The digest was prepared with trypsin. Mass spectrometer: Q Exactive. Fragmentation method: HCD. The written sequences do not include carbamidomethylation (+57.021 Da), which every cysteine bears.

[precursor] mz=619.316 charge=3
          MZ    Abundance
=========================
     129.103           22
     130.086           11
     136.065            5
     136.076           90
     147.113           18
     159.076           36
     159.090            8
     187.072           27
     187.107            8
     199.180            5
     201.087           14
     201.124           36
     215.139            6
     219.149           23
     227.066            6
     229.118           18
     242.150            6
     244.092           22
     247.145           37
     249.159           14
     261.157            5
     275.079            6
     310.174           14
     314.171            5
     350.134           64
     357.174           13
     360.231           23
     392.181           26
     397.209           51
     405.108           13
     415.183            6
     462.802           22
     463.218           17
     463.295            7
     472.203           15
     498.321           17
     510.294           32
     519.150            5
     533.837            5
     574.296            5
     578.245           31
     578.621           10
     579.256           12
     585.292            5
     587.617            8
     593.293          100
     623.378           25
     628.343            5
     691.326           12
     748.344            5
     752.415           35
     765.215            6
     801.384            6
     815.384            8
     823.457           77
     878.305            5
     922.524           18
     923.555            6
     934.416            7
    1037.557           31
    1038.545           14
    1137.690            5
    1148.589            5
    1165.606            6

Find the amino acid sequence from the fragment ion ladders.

The neutral mass of the precursor (m/z 619.316, 3+) is 1854.926 Da.

Reading from the C-terminal end, the y series starts at water plus a proton (19.018):
y1 147.113: +128.095 = K
y2 310.174: +163.061 = Y
y3 397.209: +87.035 = S
y4 510.294: +113.085 = L/I
y5 623.378: +113.084 = L/I
y6 752.415: +129.037 = E
y7 823.457: +71.042 = A
y8 922.524: +99.067 = V
y9 1037.557: +115.033 = D
y10 1165.606: +128.049 = Q
Taking the last y ion from MH+ leaves 690.33 = an unassigned stretch

b ladder, starting at 1.007 for a proton, read from the N-terminus:
b? 187.072: +186.065 = a mass that would fit W, or A + D, or E + G
b? 350.134: +163.062 = Y
b? 463.218: +113.084 = L/I
b? 578.245: +115.027 = D
b? 691.326: +113.081 = L/I
b? 934.416: +243.090 = a mass that would fit D + Q, or E + N, or G + W

Partial sequence: (186.065 Da)YLDLQDVAELLSYK. I and L are not distinguished.

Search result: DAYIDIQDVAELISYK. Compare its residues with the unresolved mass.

186.065 = DA (calculated 186.064)
Calculated mass 1854.925 Da; observed 1854.926 Da.

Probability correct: 0.99
Peaks accounted for: [(147.113, "y1"), (310.174, "y2"), (397.209, "y3"), (510.294, "y4"), (623.378, "y5"), (752.415, "y6"), (823.457, "y7"), (922.524, "y8"), (1037.557, "y9"), (1165.606, "y10"), (187.072, "b2"), (350.134, "b3"), (463.218, "b4"), (578.245, "b5"), (691.326, "b6"), (934.416, "b8"), (129.103, "y1-H2O"), (130.086, "y1-NH3"), (1148.589, "y10-NH3"), (574.296, "y10-H2O++"), (801.384, "b7-H2O"), (159.076, "a2"), (201.087, "AE internal"), (201.124, "IS internal"), (229.118, "ID internal"), (242.150, "IQ internal"), (244.092, "QD internal"), (314.171, "AEL internal"), (392.181, "YID internal"), (415.183, "DVAE internal"), (472.203, "DIQD internal"), (136.076, "Y immonium")]